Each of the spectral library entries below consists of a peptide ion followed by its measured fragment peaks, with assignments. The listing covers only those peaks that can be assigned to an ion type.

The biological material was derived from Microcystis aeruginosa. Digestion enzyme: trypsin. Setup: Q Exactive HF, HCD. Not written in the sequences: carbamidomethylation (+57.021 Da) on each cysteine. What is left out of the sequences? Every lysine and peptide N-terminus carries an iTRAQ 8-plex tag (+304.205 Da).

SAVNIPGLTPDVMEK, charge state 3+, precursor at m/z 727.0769
102.0552	23	Imm-E
305.2083	64	intact tag
451.3145	100	y1
562.3457	30	b3
580.3596	25	y2
676.3887	83	b4
711.3944	23	y3
789.4714	50	b5
1022.5431	32	y6
Match confidence: 99%